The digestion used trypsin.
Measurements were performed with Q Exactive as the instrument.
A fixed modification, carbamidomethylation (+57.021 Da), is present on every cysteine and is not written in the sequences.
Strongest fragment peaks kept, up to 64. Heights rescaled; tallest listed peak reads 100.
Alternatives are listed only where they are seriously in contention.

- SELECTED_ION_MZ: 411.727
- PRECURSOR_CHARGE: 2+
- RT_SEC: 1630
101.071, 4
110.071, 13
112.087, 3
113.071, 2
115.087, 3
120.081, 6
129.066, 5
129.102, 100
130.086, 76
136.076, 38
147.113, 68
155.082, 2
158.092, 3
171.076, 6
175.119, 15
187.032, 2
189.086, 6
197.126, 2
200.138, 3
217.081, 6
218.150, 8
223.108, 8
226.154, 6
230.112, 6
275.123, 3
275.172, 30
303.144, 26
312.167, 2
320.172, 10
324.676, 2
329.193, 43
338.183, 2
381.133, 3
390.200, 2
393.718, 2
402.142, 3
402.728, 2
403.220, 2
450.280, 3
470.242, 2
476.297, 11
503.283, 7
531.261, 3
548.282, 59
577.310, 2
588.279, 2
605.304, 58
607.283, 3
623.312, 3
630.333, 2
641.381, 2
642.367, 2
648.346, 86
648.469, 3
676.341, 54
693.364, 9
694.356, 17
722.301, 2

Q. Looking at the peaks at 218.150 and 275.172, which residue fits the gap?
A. Spacing 57.022 -> glycine (G), residue mass 57.021.

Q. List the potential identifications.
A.
1) YRLDGAK (secure)

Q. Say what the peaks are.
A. 129.102 y1-H2O, 648.346 a6, 130.086 y1-NH3, 147.113 y1, 548.282 b4, 605.304 b5, 676.341 b6, 136.076 imm(Y), 275.172 y3, 303.144 b2-NH3, 320.172 b2, 218.150 y2, 503.283 y5, 129.066 GA internal, 101.071 GA-CO internal, 112.087 imm(R-NH3), 531.261 b4-NH3, 200.138 y2-H2O, 577.310 a5, 390.200 y4, 588.279 b5-NH3

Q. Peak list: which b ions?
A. b2, b4, b5 and b6.